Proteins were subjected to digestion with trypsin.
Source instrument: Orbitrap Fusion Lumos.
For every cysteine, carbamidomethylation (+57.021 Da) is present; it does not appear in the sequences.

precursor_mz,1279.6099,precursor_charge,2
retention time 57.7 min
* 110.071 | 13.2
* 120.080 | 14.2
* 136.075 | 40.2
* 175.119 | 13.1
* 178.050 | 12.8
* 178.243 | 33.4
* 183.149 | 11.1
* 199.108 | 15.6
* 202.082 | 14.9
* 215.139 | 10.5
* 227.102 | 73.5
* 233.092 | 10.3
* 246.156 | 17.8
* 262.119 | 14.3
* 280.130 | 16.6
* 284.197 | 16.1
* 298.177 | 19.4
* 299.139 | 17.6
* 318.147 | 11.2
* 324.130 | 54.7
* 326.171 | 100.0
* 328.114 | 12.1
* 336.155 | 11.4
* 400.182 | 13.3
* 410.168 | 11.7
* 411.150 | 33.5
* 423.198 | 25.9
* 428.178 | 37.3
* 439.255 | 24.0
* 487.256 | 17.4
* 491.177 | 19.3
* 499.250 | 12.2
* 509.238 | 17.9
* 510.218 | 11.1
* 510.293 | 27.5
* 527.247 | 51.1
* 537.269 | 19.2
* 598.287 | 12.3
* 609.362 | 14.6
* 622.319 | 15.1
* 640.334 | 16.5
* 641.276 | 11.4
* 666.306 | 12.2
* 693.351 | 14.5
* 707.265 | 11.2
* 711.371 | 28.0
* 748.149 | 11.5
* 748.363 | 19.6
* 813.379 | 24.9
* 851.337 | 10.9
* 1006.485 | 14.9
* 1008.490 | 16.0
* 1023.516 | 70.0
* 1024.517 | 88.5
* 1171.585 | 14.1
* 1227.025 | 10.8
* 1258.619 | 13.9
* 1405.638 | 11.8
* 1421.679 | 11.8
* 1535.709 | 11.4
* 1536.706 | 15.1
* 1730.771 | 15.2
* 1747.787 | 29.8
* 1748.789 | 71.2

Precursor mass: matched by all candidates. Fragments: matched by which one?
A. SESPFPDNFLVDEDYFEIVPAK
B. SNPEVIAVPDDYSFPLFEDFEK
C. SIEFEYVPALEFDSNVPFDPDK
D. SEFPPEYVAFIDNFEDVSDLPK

The answer is SNPEVIAVPDDYSFPLFEDFEK, option B.

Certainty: highly likely, 90%
Ions assigned:
m/z 120.080: imm. F
m/z 136.075: imm. Y
m/z 202.082: b2
m/z 299.139: b3
m/z 410.168: b4-H2O
m/z 411.150: b4-NH3
m/z 428.178: b4
m/z 509.238: b5-H2O
m/z 510.218: b5-NH3
m/z 527.247: b5
m/z 622.319: b6-H2O
m/z 640.334: b6
m/z 693.351: b7-H2O
m/z 711.371: b7
m/z 1006.485: y8-H2O
m/z 1024.517: y8
m/z 1171.585: y9
m/z 1258.619: y10
m/z 1421.679: y11
m/z 1536.706: y12
m/z 1730.771: y14-H2O
m/z 1748.789: y14